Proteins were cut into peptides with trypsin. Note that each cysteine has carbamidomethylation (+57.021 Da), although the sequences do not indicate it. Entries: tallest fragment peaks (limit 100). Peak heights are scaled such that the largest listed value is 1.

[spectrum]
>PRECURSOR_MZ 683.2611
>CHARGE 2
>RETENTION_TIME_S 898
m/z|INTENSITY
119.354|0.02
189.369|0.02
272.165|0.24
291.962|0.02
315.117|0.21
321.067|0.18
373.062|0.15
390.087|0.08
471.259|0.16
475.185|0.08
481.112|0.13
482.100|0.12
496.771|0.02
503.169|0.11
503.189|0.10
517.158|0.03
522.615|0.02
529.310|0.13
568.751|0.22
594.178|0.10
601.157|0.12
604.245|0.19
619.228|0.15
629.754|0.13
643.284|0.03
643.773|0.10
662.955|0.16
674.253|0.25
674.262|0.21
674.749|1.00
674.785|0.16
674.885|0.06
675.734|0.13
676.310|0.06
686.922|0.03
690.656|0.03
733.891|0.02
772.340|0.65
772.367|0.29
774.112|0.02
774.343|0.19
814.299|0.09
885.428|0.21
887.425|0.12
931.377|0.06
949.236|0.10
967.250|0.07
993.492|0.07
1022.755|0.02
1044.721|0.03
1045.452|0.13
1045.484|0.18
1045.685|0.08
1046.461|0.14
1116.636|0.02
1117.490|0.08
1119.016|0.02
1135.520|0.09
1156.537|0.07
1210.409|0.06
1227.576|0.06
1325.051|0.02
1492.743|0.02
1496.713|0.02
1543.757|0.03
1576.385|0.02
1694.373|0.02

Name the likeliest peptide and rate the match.
* CCCIY(ph)EKPR | 0.99

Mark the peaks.
321.067 (b2); 529.310 (y4); 594.178 (b4); 674.253 (parent-H2O++); 674.749 (parent-NH3++); 772.340 (y5); 885.428 (y6); 1045.452 (y7); 1046.461 (y7 13C)

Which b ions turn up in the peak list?
b2 and b4.